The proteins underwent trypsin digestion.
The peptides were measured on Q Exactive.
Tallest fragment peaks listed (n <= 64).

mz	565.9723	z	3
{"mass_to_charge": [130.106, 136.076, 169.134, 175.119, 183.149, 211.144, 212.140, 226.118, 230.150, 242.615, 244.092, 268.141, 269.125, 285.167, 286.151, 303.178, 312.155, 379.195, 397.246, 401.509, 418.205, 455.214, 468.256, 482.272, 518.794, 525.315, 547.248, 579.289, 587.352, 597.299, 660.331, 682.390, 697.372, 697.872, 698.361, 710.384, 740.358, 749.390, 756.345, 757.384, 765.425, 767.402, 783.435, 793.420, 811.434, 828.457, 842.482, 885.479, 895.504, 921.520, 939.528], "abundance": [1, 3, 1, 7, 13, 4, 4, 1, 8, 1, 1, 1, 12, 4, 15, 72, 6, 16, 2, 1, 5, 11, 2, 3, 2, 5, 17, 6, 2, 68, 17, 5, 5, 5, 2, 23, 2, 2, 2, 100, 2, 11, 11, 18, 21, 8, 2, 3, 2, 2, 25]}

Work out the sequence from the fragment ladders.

A precursor at m/z 565.9723 with charge 3+ means a neutral mass of 1694.895 Da.

y ions, from the C-terminus, starting at water plus a proton (19.018):
y1 175.119: +156.101 = R
y2 303.178: +128.059 = Q
y3 418.205: +115.027 = D
y4 547.248: +129.043 = E
y5 660.331: +113.083 = L/I
y6 757.384: +97.053 = P
y7 885.479: +128.095 = K
Gap from the last y ion to MH+: 810.42 = a stretch of undetermined residues

Stepping through the b ions from the N-terminus, beginning from a proton (1.007):
b2 286.151: +285.144 = tentatively E + R, or V + W, order unknown
b4 482.272: +196.121 = tentatively P + V, order unknown
b5 597.299: +115.027 = D
b6 710.384: +113.085 = L/I
b7 811.434: +101.050 = T
b8 939.528: +128.094 = K

Putting the steps together: {285.144}{196.121}DLTKPLEDQR. This is not a full sequence. Leu and Ile weigh the same, so both are written L.

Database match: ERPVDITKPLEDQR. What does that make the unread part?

ER weighs 285.144, for the gap of 285.144.
PV weighs 196.121, for the gap of 196.121.
Total: 1694.895 Da calculated, 1694.895 Da from the precursor.

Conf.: confident, 99%
Assignments: y1 = 175.119 | y2 = 303.178 | y3 = 418.205 | y4 = 547.248 | y5 = 660.331 | y6 = 757.384 | y6++ = 379.195 | y7 = 885.479 | b2 = 286.151 | b4 = 482.272 | b5 = 597.299 | b6 = 710.384 | b7 = 811.434 | b8 = 939.528 | b9++ = 518.794 | b12++ = 697.372 | y2-H2O = 285.167 | y6-NH3 = 740.358 | b2-H2O = 268.141 | b2-NH3 = 269.125 | b5-H2O = 579.289 | b7-H2O = 793.420 | b8-H2O = 921.520 | a6 = 682.390 | a7 = 783.435 | internal-PL-CO = 183.149 | internal-PL = 211.144 | internal-TK-H2O = 212.140 | internal-TK = 230.150 | internal-DQ = 244.092 | internal-PVD = 312.155 | internal-PLED = 455.214 | internal-RPVD = 468.256 | b12++ isotope = 697.872